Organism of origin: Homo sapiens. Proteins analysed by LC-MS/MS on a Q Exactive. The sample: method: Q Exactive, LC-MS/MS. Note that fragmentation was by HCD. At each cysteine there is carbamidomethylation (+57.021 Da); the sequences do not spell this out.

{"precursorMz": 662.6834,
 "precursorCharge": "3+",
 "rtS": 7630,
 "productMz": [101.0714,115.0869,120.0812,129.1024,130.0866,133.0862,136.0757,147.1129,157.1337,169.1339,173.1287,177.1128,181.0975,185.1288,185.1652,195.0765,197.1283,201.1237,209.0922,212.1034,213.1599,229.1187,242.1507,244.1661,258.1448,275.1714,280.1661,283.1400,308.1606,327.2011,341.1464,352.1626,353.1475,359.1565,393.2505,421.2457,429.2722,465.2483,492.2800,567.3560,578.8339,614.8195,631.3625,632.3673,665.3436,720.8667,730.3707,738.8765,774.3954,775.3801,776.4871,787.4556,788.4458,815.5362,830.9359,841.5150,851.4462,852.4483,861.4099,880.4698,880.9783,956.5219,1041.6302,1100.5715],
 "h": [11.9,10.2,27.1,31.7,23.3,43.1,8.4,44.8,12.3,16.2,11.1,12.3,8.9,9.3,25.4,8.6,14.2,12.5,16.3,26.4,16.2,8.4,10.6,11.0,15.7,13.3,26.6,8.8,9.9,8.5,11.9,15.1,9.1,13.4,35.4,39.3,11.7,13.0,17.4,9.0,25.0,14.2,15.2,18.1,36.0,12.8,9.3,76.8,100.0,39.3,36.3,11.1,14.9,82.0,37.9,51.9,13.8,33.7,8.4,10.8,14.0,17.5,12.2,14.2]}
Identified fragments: {"147.1129": "y1", "275.1714": "y2", "956.5219": "y8", "1100.5715": "y10", "614.8195": "y11^2", "665.3436": "y12^2", "738.8765": "y13^2", "774.3954": "y14^2", "830.9359": "y15^2", "880.4698": "y16^2", "129.1024": "y1-18", "130.0866": "y1-17", "258.1448": "y2-17", "730.3707": "y13-17^2", "209.0922": "b2-18", "308.1606": "b3-18", "421.2457": "b4-18", "492.2800": "b5-18", "101.0714": "Imm-Q", "120.0812": "Imm-F", "880.9783": "y16^2+i"}
Putative IDs:
1. EPVLAFTQGSPERDALQK (99%)
PTMs: none; Molecular formula: C87H140N24O29; Theoretical neutral mass: 1985.0218 Da; Explained intensity: 42%; Source protein: Delta-1-pyrroline-5-carboxylate dehydrogenase, mitochondrial (ALDH4A1, P30038); Location: 35-52; Measured neutral mass: 1985.028 Da; Residues whose order the peaks leave open: E1-P2, G9-S10, P11-L16